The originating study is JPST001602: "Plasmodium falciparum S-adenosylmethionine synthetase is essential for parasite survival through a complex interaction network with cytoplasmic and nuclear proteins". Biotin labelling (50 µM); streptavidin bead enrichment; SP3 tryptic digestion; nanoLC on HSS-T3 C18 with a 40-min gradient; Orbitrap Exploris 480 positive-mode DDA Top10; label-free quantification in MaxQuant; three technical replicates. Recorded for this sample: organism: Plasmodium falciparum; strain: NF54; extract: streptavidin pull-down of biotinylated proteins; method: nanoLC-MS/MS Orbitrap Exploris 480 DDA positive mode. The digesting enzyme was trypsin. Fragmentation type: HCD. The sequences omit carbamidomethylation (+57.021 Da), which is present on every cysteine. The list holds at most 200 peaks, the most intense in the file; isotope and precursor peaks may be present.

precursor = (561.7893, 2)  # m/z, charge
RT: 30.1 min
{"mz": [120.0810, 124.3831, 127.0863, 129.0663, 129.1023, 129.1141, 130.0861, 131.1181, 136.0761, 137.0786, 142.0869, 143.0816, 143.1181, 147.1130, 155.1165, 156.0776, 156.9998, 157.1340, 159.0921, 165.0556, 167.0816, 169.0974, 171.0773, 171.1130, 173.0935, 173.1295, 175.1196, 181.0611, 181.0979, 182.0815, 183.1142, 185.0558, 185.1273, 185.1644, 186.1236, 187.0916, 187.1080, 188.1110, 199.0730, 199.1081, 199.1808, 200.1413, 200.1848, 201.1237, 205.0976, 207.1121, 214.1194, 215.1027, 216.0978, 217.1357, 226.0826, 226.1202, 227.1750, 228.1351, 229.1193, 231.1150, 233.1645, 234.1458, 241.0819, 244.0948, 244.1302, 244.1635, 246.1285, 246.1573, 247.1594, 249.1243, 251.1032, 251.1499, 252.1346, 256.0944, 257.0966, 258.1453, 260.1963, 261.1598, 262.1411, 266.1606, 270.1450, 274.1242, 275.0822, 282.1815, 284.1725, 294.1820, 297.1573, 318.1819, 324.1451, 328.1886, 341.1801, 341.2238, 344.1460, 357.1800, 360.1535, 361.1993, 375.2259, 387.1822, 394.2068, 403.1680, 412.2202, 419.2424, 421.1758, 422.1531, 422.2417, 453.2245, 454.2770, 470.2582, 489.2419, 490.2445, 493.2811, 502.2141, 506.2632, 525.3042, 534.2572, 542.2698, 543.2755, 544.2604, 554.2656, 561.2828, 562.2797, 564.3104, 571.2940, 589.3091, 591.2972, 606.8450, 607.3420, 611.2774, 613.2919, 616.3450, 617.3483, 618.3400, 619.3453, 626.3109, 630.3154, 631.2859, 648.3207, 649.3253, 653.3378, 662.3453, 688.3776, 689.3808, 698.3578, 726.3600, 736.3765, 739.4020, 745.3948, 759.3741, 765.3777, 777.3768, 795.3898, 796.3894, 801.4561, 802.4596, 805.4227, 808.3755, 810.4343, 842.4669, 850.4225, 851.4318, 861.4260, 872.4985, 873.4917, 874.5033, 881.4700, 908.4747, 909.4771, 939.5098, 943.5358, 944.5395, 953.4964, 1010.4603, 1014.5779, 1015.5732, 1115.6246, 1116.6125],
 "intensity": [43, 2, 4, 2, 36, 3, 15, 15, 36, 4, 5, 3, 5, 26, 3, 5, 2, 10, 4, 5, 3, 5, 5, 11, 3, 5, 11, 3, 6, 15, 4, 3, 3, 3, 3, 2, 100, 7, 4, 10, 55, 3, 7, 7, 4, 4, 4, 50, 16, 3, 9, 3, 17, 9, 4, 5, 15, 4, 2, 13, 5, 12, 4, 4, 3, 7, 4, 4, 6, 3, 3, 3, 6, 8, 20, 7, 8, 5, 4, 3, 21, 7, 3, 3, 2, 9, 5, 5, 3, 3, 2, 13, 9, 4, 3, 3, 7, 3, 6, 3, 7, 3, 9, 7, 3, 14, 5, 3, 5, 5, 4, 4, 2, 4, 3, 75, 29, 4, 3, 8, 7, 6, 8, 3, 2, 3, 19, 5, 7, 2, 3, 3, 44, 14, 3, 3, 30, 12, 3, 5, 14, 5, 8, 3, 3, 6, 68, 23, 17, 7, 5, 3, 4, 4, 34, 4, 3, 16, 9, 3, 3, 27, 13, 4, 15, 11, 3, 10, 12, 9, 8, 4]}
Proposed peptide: DVIFGTDLDK
Confidence: 99%
Mods: none
Chemical formula: C50H79N11O18
Calculated mass: 1121.5605 Da
Share of listed intensity explained: 34%
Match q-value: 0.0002
Assigned peaks: y1 (147.11), y2 (262.14), y3 (375.23), y4 (490.24), y5 (591.30), y6 (648.32), y7 (795.39), y8 (908.47), b2 (215.10), b3 (328.19), b8 (861.43), y1-H2O (129.10), y1-NH3 (130.09), y2-H2O (244.13), y6-H2O (630.32), y6-NH3 (631.29), y7-H2O (777.38), a2 (187.11), IFG internal (318.18), DLD internal (344.15), FGTD internal (421.18), immonium F (120.08), a2 iso1 (188.11), y6 iso1 (649.33), y7 iso1 (796.39), y8 iso1 (909.48)
Probably mixed in: IINEPTAAAIAYGLHK (3+), giving b2 (227.18), y2 (284.17), y4 (454.28), b4 (470.26), y6 (688.38), b7 (739.40), b8 (810.43), y8 (872.50), b9 (881.47), y9 (943.54), y10 (1014.58), y11 (1115.62)